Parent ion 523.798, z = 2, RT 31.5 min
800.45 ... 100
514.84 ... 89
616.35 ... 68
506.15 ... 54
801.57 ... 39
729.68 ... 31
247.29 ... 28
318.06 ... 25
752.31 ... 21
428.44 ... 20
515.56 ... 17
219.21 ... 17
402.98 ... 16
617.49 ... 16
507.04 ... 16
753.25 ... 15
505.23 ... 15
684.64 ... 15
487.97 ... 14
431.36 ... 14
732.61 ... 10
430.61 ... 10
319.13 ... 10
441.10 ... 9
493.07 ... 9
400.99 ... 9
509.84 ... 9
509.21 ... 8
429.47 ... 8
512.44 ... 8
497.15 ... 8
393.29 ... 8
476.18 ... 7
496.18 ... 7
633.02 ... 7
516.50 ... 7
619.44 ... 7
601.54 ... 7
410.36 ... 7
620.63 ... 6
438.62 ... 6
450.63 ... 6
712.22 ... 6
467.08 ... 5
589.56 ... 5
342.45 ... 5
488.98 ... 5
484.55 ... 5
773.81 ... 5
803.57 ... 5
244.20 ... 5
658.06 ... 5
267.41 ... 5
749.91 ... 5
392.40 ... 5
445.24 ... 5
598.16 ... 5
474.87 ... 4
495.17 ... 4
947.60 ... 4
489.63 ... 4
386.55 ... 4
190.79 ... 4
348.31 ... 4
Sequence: VFALTSPSPK
Confidence in the match: 0.99
Modifications: none | Calculated monoisotopic mass: 1045.5808 Da | Bonds covered: 6 of 9 | Order not fixed by the main ion series: T5-S6, P7-S8, P9-K10
Assignments:
800.45 ... 100 y8+
514.84 ... 89 parent-H2O++
616.35 ... 68 y6+
506.15 ... 54 unassigned
801.57 ... 39 y8+ isotope
729.68 ... 31 y7+
247.29 ... 28 b2+
318.06 ... 25 b3+
752.31 ... 21 unassigned
428.44 ... 20 y4+
515.56 ... 17 unassigned
219.21 ... 17 a2+
402.98 ... 16 unassigned
617.49 ... 16 y6+ isotope
507.04 ... 16 unassigned
753.25 ... 15 unassigned
505.23 ... 15 unassigned
684.64 ... 15 unassigned
487.97 ... 14 unassigned
431.36 ... 14 b4+
732.61 ... 10 unassigned
430.61 ... 10 unassigned
319.13 ... 10 unassigned
441.10 ... 9 unassigned
493.07 ... 9 unassigned
400.99 ... 9 y8++
509.84 ... 9 unassigned
509.21 ... 8 unassigned
429.47 ... 8 y4+ isotope
512.44 ... 8 unassigned
497.15 ... 8 unassigned
393.29 ... 8 unassigned
476.18 ... 7 unassigned
496.18 ... 7 unassigned
633.02 ... 7 unassigned
516.50 ... 7 unassigned
619.44 ... 7 b6+
601.54 ... 7 b6-H2O+
410.36 ... 7 y4-H2O+
620.63 ... 6 unassigned
438.62 ... 6 unassigned
450.63 ... 6 unassigned
712.22 ... 6 unassigned
467.08 ... 5 unassigned
589.56 ... 5 unassigned
342.45 ... 5 unassigned
488.98 ... 5 unassigned
484.55 ... 5 unassigned
773.81 ... 5 unassigned
803.57 ... 5 b8+
244.20 ... 5 y2+
658.06 ... 5 unassigned
267.41 ... 5 unassigned
749.91 ... 5 unassigned
392.40 ... 5 unassigned
445.24 ... 5 unassigned
598.16 ... 5 unassigned
474.87 ... 4 unassigned
495.17 ... 4 unassigned
947.60 ... 4 y9+
489.63 ... 4 unassigned
386.55 ... 4 unassigned
190.79 ... 4 unassigned
348.31 ... 4 unassigned

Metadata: The sample was obtained from Verticillium longisporum. Conditions of this sample: strain: Vl43; material: culture supernatant (exoproteome); medium: simulated xylem medium; time: 4 days in test medium after 4 days pre-culture. Cleavage enzyme: trypsin. Mass spectrometer LTQ Orbitrap Velos, fragmentation CID. MS2 resolution: low (0.5 m/z tolerance).